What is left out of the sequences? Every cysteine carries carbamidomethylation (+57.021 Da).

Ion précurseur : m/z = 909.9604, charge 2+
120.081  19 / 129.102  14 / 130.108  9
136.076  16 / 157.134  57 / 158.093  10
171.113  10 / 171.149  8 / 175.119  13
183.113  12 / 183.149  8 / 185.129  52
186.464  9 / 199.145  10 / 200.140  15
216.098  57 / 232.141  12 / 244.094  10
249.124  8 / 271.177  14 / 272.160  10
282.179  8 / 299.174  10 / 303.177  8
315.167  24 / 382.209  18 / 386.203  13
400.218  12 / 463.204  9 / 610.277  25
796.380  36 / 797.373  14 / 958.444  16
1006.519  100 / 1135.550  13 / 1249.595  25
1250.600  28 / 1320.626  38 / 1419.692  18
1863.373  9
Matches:
1. ALSQVANEPISVFCAGR 99%
Mods: only the fixed ones
Elemental formula: C78H127N23O25S
Theoretical neutral mass: 1817.9094 Da
Bond coverage: 13 of 16
Taxon: Proteus mirabilis
Order not shown by the fragments: A1-L2, P9-I10, S11-V12
Peak assignments:
F immonium 120.081
a2 157.134
y1-NH3 158.093
internal-VA 171.113
y1 175.119
b2 185.129
internal-SQ 216.098
y2 232.141
internal-NE 244.094
b3 272.160
internal-QVA 299.174
y3 303.177
internal-SQV 315.167
b4-H2O 382.209
internal-SQVA 386.203
b4 400.218
y4 463.204
y5 610.277
y7 796.380
y9 1006.519
y10 1135.550
y11 1249.595
y11+i 1250.600
y12 1320.626
y13 1419.692

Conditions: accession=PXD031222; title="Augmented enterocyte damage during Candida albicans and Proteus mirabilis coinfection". The study covers Candida albicans and Proteus mirabilis HI4320. Conditions of this sample: strain: HI4320; medium: KBM cell culture medium; treatment: none (unconditioned medium); time: 5 h. Enzymatic digestion was performed using trypsin. Spectrometer: Q Exactive HF.